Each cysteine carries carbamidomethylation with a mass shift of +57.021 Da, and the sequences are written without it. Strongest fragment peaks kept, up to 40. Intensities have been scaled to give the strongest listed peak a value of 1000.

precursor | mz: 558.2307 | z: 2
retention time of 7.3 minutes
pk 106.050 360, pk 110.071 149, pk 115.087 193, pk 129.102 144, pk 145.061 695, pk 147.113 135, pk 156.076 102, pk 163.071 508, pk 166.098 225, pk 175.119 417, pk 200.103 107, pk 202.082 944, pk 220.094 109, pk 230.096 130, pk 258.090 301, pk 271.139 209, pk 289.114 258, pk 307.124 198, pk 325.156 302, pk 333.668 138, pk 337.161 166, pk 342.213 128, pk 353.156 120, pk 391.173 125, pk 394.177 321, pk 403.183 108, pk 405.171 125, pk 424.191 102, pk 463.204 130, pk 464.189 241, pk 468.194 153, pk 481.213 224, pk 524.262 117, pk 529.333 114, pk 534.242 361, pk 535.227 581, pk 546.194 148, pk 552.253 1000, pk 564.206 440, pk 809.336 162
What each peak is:
* 106.050 = y1+
* 110.071 = H immonium
* 145.061 = y2-H2O+
* 163.071 = y2+
* 200.103 = GAA internal
* 202.082 = y3-H2O+
* 220.094 = y3+
* 230.096 = PC-CO internal
* 258.090 = PC internal
* 289.114 = y4-H2O+
* 307.124 = y4+
* 325.156 = b7++
* 337.161 = HGAA internal
* 353.156 = b3+
* 405.171 = b8++
* 463.204 = b5-H2O+
* 464.189 = b5-NH3+
* 468.194 = b10-H2O++
* 481.213 = b5+
* 534.242 = b6-H2O+
* 535.227 = b6-NH3+
* 546.194 = y6-H2O+
* 552.253 = b6+
* 564.206 = y6+
* 809.336 = b8+
Peptide call: QSHGAAPCSGGS
Certainty: high
Modifications: only the fixed ones
Theoretical neutral mass: 1114.4462 Da
Bonds covered: 8 of 11
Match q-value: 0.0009
Cleavage: one end was not made by the enzyme

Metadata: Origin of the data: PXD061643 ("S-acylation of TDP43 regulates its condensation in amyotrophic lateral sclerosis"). The sample derives from Homo sapiens. Recorded for this sample: strain: SH-SY5Y; material: cells; genotype: TurboID-TDP43 wild type; extract: streptavidin pull-down. The peptides result from digestion with trypsin. The spectra come from Q Exactive, and fragmentation was by HCD.